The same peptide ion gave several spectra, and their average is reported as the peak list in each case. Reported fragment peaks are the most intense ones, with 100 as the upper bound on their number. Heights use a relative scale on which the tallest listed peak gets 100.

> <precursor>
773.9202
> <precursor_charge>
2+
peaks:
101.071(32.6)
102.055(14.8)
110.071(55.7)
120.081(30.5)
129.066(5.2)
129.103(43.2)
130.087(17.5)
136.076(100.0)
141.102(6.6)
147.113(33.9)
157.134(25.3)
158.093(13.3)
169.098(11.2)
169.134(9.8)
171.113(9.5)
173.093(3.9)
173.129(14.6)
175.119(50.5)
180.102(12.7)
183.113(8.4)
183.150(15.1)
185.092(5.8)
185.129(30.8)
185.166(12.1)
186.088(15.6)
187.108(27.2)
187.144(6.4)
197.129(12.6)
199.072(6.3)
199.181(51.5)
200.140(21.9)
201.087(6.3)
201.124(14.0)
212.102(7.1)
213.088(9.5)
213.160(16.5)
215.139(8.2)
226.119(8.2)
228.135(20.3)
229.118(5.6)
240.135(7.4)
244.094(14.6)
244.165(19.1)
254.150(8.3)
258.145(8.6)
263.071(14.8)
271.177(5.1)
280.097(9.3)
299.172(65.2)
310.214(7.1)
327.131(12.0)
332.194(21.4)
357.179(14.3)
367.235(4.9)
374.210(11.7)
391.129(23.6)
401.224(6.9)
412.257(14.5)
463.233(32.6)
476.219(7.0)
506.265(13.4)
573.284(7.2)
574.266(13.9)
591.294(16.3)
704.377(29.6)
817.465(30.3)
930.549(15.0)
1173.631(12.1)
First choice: LIM[Oxidation]DQIILQMGQK, probability 99%
Calculated monoisotopic mass: 1545.8259 Da; Share of listed intensity explained: 33%; Species: Escherichia coli; Order taken from the database: L1-M3, D4-Q5, G11-Q12
Fragment assignments:
147.113	y1
332.194	y3
463.233	y4
591.294	y5
704.377	y6
817.465	y7
930.549	y8
1173.631	y10
374.210	b3
129.103	y1-H2O
130.087	y1-NH3
258.145	y2-NH3
574.266	y5-NH3
310.214	b3-CH4SO
199.181	a2
357.179	internal-DQI
391.129	internal-M[Oxidation]DQ
101.071	immonium Q

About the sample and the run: Organism: Escherichia coli. The peptide ions were fragmented by HCD.